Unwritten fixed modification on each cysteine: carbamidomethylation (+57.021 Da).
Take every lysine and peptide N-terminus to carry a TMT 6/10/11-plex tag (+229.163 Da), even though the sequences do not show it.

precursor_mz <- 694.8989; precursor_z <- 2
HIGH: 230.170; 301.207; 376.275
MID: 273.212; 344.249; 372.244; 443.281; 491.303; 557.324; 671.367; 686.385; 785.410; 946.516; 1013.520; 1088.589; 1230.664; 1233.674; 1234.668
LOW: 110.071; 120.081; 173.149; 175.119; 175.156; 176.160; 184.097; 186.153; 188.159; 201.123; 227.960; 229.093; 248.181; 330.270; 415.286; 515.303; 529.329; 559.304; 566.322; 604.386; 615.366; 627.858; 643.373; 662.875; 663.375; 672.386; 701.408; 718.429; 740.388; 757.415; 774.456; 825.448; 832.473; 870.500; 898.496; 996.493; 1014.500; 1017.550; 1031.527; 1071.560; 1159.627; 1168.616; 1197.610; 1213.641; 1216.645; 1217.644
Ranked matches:
1. AAANNNLDK - 99%
Modified residues: only the fixed ones | Chemical formula: C53[13C]8H103N15[15N]2O19 | Calculated monoisotopic mass: 1387.7825 Da | Error: +0.5 ppm | Backbone bonds with an ion: 8 of 8 | Observed mass: 1387.783 Da | Cleavage: one end was not made by the enzyme | Order not fixed by the main ion series: none
Peak annotations:
229.093	internal NN
230.170	cleaved tag
273.212	a1
301.207	b1
344.249	a2
372.244	b2
376.275	y1
415.286	a3
443.281	b3
491.303	y2
529.329	a4
557.324	b4
604.386	y3
643.373	a5
671.367	b5
686.385	prec-NH3++
701.408	y4-NH3
718.429	y4
757.415	a6
785.410	b6
832.473	y5
870.500	a7
898.496	b7
946.516	y6
996.493	b8-NH3
1013.520	b8
1017.550	y7
1071.560	y8-NH3
1088.589	y8

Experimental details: Sample origin: Drosophila melanogaster. Enzyme: trypsin. The fragmentation method was HCD, and the measurements were made on Orbitrap Fusion.